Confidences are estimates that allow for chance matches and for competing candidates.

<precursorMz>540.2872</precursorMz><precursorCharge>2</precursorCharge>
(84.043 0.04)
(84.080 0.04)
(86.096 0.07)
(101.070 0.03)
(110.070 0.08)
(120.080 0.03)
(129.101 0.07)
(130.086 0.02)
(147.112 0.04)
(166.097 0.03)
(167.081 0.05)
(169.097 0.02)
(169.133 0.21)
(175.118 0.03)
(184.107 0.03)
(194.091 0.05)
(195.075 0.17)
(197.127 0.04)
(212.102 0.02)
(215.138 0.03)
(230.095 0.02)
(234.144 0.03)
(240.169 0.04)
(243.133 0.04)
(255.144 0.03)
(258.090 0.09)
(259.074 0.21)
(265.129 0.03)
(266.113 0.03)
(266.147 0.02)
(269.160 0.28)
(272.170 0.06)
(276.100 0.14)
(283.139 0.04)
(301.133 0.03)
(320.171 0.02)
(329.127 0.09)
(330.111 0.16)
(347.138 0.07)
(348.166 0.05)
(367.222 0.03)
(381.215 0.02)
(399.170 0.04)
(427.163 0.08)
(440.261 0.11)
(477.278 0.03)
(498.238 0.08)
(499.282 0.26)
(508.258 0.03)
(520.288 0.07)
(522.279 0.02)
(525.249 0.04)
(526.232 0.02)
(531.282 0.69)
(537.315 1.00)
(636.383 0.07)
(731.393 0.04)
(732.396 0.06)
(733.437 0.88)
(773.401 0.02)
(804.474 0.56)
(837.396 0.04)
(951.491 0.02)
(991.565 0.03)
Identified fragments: 537.315 = y(5) | 733.437 = y(7) | 531.282 = prec-H2O++ | 804.474 = y(8) | 269.160 = y(5)++ | 169.133 = int. PV-CO | 259.074 = b(2)-NH3 | 330.111 = b(3)-NH3 | 276.100 = b(2) | 440.261 = y(4) | 329.127 = b(3)-H2O | 258.090 = b(2)-H2O | 427.163 = b(4)-NH3 | 636.383 = y(6) | 347.138 = b(3) | 520.288 = y(5)-NH3 | 272.170 = y(2) | 525.249 = b(5)-H2O | 197.127 = int. PV | 283.139 = b(3)-CH4SO | 84.043 = imm. Q-NH3 | 175.118 = y(1) | 101.070 = a(1) | 367.222 = y(7)++ | 255.144 = y(2)-NH3 | 526.232 = b(5)-NH3 | 212.102 = b(2)-CH4SO | 169.097 = int. AP
Possible identities: {"QM(ox)APVPPAPR": "99%"}
Modifications: oxidation on M2
Chemical formula: C47H78N14O13S
Monoisotopic mass: 1078.5594 Da
Share of listed intensity explained: 75%
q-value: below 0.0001
Protein's organism: Toxoplasma gondii
Stretches of unproven order: Q1-M2, P7-A8

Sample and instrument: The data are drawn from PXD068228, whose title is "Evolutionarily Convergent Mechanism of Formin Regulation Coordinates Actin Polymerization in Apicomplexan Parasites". Species sampled: Toxoplasma gondii ME49. Conditions of this sample: strain: ME49; extract: in-gel tryptic digest. Enzymatic digestion was performed using trypsin. The instrument used was Orbitrap Eclipse.